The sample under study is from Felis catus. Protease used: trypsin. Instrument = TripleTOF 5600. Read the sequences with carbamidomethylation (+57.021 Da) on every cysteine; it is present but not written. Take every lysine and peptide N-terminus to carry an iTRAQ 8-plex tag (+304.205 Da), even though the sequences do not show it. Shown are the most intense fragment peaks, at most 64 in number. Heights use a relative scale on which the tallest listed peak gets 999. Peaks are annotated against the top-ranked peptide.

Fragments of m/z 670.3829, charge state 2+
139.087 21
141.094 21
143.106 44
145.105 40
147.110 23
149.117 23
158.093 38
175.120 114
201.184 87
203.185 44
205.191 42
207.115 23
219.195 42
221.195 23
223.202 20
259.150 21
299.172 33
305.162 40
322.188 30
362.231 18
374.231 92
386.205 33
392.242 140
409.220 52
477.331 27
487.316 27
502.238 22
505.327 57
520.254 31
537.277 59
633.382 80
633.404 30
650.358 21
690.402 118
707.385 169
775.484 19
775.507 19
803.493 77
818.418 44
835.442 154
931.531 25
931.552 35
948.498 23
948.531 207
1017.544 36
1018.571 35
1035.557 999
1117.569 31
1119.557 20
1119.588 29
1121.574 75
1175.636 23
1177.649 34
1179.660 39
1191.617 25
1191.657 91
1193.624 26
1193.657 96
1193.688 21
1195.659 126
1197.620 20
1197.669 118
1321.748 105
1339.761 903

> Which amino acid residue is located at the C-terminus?
Arginine (R).

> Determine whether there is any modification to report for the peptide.
Nope.

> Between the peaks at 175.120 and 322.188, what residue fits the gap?
A residue mass of 147.068, that of phenylalanine (F), matches the observed gap of 147.068.

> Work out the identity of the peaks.
| m/z | ion |
|---|---|
| 158.09 | y1-NH3 |
| 175.12 | y1 |
| 299.17 | internal-LQG |
| 305.16 | y2-NH3 |
| 322.19 | y2 |
| 386.21 | internal-GIQS |
| 392.24 | b1 |
| 409.22 | y3 |
| 477.33 | a2 |
| 487.32 | b2-H2O |
| 505.33 | b2 |
| 520.25 | y4-NH3 |
| 537.28 | y4 |
| 633.38 | b3 |
| 650.36 | y5 |
| 690.40 | b4 |
| 707.39 | y6 |
| 803.49 | b5 |
| 818.42 | y7-NH3 |
| 835.44 | y7 |
| 931.55 | b6 |
| 948.53 | y8 |
| 1018.57 | b7 |
| 1339.76 | parent |

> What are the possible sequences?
{"SLQGIQSFR": 0.99}

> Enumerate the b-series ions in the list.
b1, b2, b3, b4, b5, b6 and b7.

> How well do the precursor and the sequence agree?
Since the calculated m/z is 670.3854, the error works out to -3.7 ppm.

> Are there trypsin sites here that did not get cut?
None.

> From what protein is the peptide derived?
VWFA domain-containing protein (COL6A2, A0ABI8AFK9), residues 125 to 133.